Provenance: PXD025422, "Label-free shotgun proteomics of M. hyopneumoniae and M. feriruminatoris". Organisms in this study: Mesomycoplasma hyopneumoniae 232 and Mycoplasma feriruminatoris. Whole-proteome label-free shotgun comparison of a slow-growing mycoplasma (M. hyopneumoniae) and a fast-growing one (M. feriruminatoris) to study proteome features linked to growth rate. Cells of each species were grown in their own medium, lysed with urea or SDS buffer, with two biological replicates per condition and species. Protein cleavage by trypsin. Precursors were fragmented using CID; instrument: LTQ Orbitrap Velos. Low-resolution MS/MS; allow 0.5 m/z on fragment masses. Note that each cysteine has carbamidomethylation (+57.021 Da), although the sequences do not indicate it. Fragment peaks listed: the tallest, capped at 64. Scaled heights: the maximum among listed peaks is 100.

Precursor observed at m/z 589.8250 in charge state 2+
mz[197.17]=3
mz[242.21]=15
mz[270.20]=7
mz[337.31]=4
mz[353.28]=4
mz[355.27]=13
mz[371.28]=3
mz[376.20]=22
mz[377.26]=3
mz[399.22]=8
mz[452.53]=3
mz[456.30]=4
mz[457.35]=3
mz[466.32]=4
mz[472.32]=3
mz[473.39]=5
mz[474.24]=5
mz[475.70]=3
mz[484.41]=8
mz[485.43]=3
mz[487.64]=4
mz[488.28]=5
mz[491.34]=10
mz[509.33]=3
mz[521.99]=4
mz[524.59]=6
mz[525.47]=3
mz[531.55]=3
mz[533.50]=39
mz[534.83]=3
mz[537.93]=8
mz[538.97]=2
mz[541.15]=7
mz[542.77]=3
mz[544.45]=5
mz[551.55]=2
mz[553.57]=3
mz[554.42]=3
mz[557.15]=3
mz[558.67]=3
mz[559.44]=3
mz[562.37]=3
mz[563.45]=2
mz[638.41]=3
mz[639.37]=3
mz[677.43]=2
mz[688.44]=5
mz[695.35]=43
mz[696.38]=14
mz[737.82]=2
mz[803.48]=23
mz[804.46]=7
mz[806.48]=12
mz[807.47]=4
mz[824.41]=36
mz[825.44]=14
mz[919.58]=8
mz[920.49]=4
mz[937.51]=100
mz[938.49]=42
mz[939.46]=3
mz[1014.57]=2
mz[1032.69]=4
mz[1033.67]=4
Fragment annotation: 242.21 b2; 337.31 b3-18; 355.27 b3; 376.20 y3; 377.26 y3 iso1; 456.30 a4; 466.32 b4-18; 484.41 b4; 485.43 b4 iso1; 491.34 y4; 533.50 y9(2+); 638.41 y5; 677.43 y6-18; 688.44 b6; 695.35 y6; 696.38 y6 iso1; 803.48 b7; 804.46 b7 iso1; 806.48 y7-18; 824.41 y7; 825.44 y7 iso1; 937.51 y8; 938.49 y8 iso1; 1014.57 b9-18; 1032.69 b9
Interpretation: LKLEGFDTQK
Reliability: almost certain, 99%
Other contenders: none close
Modifications: none | Elemental formula: C53H87N13O17 | Calculated mass: 1177.6343 Da | Precursor error: +1.0 ppm | Explained intensity: 74% | Bond coverage: 8 of 9 | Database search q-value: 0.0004 | Order taken from the database: T8-Q9